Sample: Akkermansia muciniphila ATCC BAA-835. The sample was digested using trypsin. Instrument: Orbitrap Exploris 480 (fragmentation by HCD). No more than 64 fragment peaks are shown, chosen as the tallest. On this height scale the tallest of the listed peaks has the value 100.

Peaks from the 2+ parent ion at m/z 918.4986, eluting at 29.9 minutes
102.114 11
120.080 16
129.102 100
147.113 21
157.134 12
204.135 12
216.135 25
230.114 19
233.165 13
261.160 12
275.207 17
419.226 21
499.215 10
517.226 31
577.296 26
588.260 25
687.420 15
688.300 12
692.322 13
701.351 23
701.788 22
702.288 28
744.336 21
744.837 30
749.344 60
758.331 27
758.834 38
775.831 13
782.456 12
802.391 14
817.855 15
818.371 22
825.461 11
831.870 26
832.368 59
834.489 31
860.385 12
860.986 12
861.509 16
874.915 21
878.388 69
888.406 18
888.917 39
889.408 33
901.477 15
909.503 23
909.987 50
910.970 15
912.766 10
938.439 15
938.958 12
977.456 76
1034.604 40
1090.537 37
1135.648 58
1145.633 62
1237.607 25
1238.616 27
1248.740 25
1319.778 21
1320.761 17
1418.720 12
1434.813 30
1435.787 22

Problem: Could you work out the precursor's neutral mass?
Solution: 1834.983 Da = 2 × (m/z − 1.00728).

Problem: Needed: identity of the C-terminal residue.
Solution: K, lysine.

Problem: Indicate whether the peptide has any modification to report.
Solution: No modification to report.

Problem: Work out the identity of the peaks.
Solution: y1 +K = 147.113, y2 +K = 275.207, y6 = 687.420, y7 +F = 834.489, y9 +SI = 1034.604, y10 +T = 1135.648, y11 +L = 1248.740, y12 +A = 1319.778, y13 +D = 1434.813, y15 2+ +SK = 825.461, y16 2+ +A = 860.986, b5 = 517.226, b6 +A = 588.260, b7 +L = 701.351, b8 +T = 802.391, y1-H2O = 129.102, b5-H2O = 499.215, precursor-H2O 2+ = 909.503, precursor-NH3 2+ = 909.987, Imm-F = 120.080

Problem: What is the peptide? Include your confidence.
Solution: DASKDALTSIFNGQIKK 99%